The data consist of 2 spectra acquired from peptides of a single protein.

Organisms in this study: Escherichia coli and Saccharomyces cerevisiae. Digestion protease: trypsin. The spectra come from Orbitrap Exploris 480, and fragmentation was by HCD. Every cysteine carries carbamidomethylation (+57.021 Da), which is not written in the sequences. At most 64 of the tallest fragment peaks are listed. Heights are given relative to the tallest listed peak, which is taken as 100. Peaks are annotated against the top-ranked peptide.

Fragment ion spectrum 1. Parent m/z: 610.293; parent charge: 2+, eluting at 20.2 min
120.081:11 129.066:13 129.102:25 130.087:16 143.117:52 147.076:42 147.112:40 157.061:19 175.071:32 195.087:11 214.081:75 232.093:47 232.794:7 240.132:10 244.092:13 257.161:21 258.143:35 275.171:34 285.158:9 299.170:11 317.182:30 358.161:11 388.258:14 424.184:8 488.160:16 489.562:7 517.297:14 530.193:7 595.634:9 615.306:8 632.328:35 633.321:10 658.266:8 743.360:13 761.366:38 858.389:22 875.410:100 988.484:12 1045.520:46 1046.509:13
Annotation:
129.102,y1-H2O
130.087,y1-NH3
147.076,a2
147.112,y1
157.061,b2-H2O
175.071,b2
214.081,b3-H2O
232.093,b3
244.092,int(NE)
257.161,y2-H2O
258.143,y2-NH3
275.171,y2
358.161,int(DEI)
388.258,y3
488.160,int(NEDE)
517.297,y4
632.328,y5
743.360,y6-H2O
761.366,y6
858.389,y7-NH3
875.410,y7
988.484,y8
1045.520,y9
Best hit: SSGLNEDEIQK
Chance of being right: 0.99

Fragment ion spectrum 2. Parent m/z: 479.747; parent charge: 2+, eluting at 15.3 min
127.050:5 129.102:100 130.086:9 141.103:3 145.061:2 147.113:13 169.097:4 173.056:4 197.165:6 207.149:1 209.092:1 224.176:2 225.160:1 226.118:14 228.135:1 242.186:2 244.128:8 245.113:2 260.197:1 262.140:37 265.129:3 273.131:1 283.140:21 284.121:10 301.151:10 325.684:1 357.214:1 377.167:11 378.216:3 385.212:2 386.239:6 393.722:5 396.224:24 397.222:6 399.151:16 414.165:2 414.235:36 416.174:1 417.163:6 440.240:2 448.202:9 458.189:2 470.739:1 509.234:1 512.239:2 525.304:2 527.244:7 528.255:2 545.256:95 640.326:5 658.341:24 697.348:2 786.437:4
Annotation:
129.102,y1-H2O
130.086,y1-NH3
141.103,int(PA-CO)
145.061,a2
147.113,y1
169.097,int(PA)
173.056,b2
242.186,int(KL)
244.128,y2-H2O
245.113,y2-NH3
262.140,y2
273.131,y5^2
283.140,b3-H2O
284.121,b3-NH3
301.151,b3
357.214,int(DKL)
377.167,y3
385.212,y7-NH3^2
386.239,a4
393.722,y7^2
396.224,b4-H2O
399.151,int(PADD)
414.235,b4
448.202,y4
470.739,precursor-H2O^2
527.244,y5-H2O
545.256,y5
640.326,y6-H2O
658.341,y6
697.348,b7
786.437,y7
Best hit: GDKLPADDK
Chance of being right: 0.99

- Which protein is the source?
  Chaperone protein DnaK (dnaK, P0A6Z0, Escherichia coli).

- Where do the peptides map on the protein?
  SSGLNEDEIQK (504-514), GDKLPADDK (554-562).

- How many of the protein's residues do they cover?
  Coverage: 20 of 638 residues, 3%.